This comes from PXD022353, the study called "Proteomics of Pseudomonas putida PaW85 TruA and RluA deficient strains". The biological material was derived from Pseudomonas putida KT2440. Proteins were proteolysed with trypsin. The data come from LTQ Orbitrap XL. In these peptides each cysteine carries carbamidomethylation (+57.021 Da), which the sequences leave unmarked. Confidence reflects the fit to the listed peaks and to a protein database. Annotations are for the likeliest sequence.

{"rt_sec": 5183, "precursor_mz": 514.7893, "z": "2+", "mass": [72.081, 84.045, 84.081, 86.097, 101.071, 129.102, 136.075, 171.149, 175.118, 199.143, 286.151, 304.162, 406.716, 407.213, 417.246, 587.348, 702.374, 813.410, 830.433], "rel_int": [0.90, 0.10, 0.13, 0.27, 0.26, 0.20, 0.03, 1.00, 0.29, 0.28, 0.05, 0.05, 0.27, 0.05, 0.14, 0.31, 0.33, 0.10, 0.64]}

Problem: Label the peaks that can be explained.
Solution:
  175.118 y1
  304.162 y2
  417.246 y3
  587.348 y5
  702.374 y6
  830.433 y7
  199.143 b2
  286.151 y2-H2O
  813.410 y7-NH3
  406.716 y7-H2O 2+
  171.149 a2
  72.081 Imm-V
  84.045 Imm-E-H2O
  86.097 Imm-L/I
  101.071 Imm-Q

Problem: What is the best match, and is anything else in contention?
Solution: VVQDGLLER 99%